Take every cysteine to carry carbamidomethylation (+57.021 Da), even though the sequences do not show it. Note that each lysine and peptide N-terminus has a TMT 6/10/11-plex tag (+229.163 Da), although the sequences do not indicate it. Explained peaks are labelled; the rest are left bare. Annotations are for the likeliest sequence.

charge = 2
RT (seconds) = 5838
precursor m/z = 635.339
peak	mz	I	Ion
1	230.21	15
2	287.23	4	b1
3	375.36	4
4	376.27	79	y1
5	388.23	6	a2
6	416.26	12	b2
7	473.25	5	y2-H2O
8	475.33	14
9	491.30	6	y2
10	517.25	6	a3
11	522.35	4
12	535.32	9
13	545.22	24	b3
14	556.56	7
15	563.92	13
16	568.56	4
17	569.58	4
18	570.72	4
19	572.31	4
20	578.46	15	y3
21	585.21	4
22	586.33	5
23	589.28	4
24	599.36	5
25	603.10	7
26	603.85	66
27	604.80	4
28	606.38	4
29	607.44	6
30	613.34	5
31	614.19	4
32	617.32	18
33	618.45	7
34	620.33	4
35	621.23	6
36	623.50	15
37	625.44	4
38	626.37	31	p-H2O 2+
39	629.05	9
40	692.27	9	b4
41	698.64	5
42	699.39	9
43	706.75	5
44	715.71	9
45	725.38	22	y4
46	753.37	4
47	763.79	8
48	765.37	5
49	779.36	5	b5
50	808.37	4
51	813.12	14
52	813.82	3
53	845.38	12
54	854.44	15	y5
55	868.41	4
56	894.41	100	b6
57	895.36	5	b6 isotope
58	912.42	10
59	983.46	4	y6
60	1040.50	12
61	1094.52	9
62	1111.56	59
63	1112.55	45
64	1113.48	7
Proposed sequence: GEEFSDK
Reliability: 0.99
Competing matches: none
Modifications: only the fixed ones
Elemental formula: C50[13C]8H90N10[15N]2O19
Monoisotopic mass: 1268.6654 Da
Bonds covered: 6 of 6
Observed mass: 1268.663 Da
Order not shown by the fragments: none

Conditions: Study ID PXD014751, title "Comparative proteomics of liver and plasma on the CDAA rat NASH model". Sampled organism(s): Rattus norvegicus. Rats were fed a choline-deficient L-amino acid-defined (CDAA) diet with cholesterol to induce NASH or a choline-supplemented (CSAA) control diet, and liver and plasma were profiled by TMT proteomics at 12 weeks to find fibrosis-predictive plasma biomarkers. Healthy and diseased animals were distributed equally across TMT plexes, and the results were integrated with liver RNA-Seq and histology. Experimental condition: strain: Han Wistar (RjHan:WI); time: 12 weeks on diet; diet: CDAA and CSAA animals mixed in one TMT plex. Proteolysis: trypsin. Which instrument and fragmentation? Orbitrap Fusion Lumos and CID. Fragments were measured at unit resolution, so match them within 0.5 m/z.